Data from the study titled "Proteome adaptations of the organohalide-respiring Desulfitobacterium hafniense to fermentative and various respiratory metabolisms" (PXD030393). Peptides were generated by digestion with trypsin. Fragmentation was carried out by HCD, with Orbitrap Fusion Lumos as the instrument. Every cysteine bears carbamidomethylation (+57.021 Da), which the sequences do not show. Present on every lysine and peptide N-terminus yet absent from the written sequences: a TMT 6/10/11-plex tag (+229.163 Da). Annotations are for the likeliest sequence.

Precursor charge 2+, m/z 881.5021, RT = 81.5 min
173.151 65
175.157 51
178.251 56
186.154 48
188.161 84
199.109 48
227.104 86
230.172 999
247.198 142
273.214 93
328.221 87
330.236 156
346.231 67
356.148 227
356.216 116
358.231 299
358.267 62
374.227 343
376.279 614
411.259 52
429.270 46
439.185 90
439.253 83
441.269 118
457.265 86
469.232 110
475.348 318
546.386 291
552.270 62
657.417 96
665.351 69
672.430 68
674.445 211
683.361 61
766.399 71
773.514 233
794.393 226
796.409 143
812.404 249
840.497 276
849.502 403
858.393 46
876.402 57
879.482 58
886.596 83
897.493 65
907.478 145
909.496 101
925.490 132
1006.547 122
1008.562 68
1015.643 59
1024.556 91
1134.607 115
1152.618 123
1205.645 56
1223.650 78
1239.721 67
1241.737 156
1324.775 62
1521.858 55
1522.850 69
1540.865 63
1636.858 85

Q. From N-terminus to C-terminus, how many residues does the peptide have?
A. Length: 11 residues.

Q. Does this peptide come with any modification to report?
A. Yes. What should be reported: dioxidation on M2.

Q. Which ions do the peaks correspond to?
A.
* 376.28 = y1 +K
* 475.35 = y2 +V
* 546.39 = y3 +A
* 674.45 = y4 +Q
* 773.51 = y5 +V
* 886.60 = y6 +I
* 1015.64 = y7 +E
* 1241.74 = y9 +PE
* 358.23 = b1 +Q
* 876.40 = b5
* 358.27 = y1-H2O
* 657.42 = y4-NH3
* 858.39 = b5-H2O
* 330.24 = a1
* 356.15 = internal-PEE
* 469.23 = internal-PEEI
* 230.17 = cleaved tag

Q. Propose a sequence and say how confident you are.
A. QM[+31.9898]PEEIVQAVK
Confidence: 90%

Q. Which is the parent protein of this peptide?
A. Polyribonucleotide nucleotidyltransferase (pnp, B8FR00), residues 243 to 253.